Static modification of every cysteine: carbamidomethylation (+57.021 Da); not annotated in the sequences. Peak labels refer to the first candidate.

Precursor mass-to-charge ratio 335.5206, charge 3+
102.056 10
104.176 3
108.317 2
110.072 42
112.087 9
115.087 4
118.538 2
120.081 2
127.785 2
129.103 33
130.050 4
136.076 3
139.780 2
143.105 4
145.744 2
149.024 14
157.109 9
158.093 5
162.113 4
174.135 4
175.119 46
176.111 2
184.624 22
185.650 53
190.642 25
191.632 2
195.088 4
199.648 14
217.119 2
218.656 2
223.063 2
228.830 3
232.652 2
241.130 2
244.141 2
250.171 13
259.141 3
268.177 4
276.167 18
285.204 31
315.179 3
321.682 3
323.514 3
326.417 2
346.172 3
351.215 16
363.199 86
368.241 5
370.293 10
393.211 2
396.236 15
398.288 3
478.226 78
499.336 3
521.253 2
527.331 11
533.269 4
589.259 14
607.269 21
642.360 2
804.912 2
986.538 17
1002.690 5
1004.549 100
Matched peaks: nothing assigned
Top candidate: no reliable match
Measured neutral mass: 1003.540 Da

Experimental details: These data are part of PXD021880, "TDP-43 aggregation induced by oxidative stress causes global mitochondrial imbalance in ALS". Sample: Mus musculus. The digest was prepared with trypsin. Instrument = Q Exactive HF. Fragment peaks have been charge-reduced to 1+ wherever their charge could be determined.